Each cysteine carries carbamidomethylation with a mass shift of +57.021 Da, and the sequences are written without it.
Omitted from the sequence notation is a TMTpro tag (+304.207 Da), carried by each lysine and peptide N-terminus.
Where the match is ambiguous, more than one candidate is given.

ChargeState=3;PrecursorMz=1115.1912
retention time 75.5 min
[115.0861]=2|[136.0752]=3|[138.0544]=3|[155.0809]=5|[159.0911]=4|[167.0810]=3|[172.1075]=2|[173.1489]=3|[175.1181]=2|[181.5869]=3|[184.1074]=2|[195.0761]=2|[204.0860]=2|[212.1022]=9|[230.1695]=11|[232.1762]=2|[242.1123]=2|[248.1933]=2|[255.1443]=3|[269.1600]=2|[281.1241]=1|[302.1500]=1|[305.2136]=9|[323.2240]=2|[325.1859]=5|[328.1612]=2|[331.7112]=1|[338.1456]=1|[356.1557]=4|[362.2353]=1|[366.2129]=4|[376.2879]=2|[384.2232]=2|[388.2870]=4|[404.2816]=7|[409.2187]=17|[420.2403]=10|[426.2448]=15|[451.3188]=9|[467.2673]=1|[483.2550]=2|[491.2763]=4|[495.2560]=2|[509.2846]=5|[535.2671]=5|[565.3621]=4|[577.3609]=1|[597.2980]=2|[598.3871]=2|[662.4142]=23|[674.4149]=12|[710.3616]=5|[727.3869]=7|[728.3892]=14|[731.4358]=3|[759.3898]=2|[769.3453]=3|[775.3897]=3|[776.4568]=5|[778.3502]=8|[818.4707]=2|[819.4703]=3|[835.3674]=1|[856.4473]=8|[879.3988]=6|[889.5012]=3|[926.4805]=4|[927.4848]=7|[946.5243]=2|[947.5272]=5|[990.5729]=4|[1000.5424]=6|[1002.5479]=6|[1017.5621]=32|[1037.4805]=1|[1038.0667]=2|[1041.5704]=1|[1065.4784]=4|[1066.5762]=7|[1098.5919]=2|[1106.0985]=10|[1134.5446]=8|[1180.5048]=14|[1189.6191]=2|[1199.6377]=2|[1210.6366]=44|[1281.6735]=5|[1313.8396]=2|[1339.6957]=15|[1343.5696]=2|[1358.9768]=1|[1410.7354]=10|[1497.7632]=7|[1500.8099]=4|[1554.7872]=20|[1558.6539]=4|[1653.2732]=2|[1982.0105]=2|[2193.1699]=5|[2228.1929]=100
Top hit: N[Deamidated]DQDTWDYTNPNLSGQGDPGSNPNK [99%]
PTMs: deamidation on N1; Bonds covered: 14 of 24; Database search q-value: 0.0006; Source protein: Heterogeneous nuclear ribonucleoprotein L (Hnrnpl, Q8R081); Measured neutral mass: 3342.552 Da
What each peak is:
| m/z | ion |
|---|---|
| 451.32 | y1 |
| 565.36 | y2 |
| 662.41 | y3 |
| 331.71 | y3(2+) |
| 776.46 | y4 |
| 1017.56 | y7 |
| 509.28 | y7(2+) |
| 1189.62 | y9 |
| 420.24 | b1 |
| 535.27 | b2 |
| 778.35 | b4 |
| 879.40 | b5 |
| 1065.48 | b6 |
| 1180.50 | b7 |
| 1343.57 | b8 |
| 1558.65 | b10 |
| 1000.54 | y7-NH3 |
| 1037.48 | a6 |
| 242.11 | internal-PGS |
| 325.19 | internal-PNL |
| 356.16 | internal-PGSN |
| 597.30 | internal-PNLSGQ |
| 136.08 | imm. Y |
| 159.09 | imm. W |
| 305.21 | intact tag |

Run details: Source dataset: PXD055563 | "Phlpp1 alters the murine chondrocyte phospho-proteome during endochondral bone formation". The sample under study is from Mus musculus. Sample conditions: material: chondrocytes; extract: total protein (unenriched); fraction: 12. Digestion enzyme: trypsin. Instrument for these spectra: Orbitrap Fusion Lumos.